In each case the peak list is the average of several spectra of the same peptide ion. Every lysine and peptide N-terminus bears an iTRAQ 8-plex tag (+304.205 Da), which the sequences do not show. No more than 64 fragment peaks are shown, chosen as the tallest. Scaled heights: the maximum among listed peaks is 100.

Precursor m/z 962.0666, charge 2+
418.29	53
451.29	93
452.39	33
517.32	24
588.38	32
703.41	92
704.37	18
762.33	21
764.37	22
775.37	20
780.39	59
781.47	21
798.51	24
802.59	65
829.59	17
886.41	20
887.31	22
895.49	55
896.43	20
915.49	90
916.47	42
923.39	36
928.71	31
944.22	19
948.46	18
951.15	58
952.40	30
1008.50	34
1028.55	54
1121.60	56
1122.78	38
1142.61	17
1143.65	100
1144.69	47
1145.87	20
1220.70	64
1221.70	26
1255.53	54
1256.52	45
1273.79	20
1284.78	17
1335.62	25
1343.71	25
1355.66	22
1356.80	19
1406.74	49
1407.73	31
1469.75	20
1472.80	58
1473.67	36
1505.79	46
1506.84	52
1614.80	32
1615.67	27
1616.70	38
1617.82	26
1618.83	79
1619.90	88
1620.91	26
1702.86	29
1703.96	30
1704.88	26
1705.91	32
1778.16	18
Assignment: LVADVLLDEAEK (99%)
Formula: C72[13C]14H147N19[15N]2O27
Monoisotopic mass: 1922.1186 Da
Cleavages seen: 10 of 11
From protein: Protein DJ-1 homolog B (DJ1B, Q9MAH3)
Location: 306-317
Protein's organism: Arabidopsis thaliana
Stretches of unproven order: E9-A10
Peak labels:
418.29	53 (b1)
451.29	93 (y1)
452.39	33 (y1 M+1)
517.32	24 (b2)
588.38	32 (b3)
703.41	92 (b4)
704.37	18 (b4 M+1)
762.33	21 (y4-18)
764.37	22 (unassigned)
775.37	20 (unassigned)
780.39	59 (y4)
781.47	21 (y4 M+1)
798.51	24 (unassigned)
802.59	65 (b5)
829.59	17 (unassigned)
886.41	20 (unassigned)
887.31	22 (unassigned)
895.49	55 (y5)
896.43	20 (y5 M+1)
915.49	90 (b6)
916.47	42 (b6 M+1)
923.39	36 (unassigned)
928.71	31 (unassigned)
944.22	19 (unassigned)
948.46	18 (unassigned)
951.15	58 (unassigned)
952.40	30 (unassigned)
1008.50	34 (y6)
1028.55	54 (b7)
1121.60	56 (y7)
1122.78	38 (y7 M+1)
1142.61	17 (unassigned)
1143.65	100 (b8)
1144.69	47 (b8 M+1)
1145.87	20 (unassigned)
1220.70	64 (y8)
1221.70	26 (y8 M+1)
1255.53	54 (unassigned)
1256.52	45 (unassigned)
1273.79	20 (unassigned)
1284.78	17 (unassigned)
1335.62	25 (y9)
1343.71	25 (b10)
1355.66	22 (unassigned)
1356.80	19 (unassigned)
1406.74	49 (y10)
1407.73	31 (y10 M+1)
1469.75	20 (unassigned)
1472.80	58 (b11)
1473.67	36 (b11 M+1)
1505.79	46 (y11)
1506.84	52 (y11 M+1)
1614.80	32 (unassigned)
1615.67	27 (unassigned)
1616.70	38 (unassigned)
1617.82	26 (unassigned)
1618.83	79 (unassigned)
1619.90	88 (unassigned)
1620.91	26 (unassigned)
1702.86	29 (unassigned)
1703.96	30 (unassigned)
1704.88	26 (unassigned)
1705.91	32 (unassigned)
1778.16	18 (unassigned)

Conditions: Origin (species): Arabidopsis thaliana. The experiment used CID for fragmentation. MS2 resolution: low (0.5 m/z tolerance).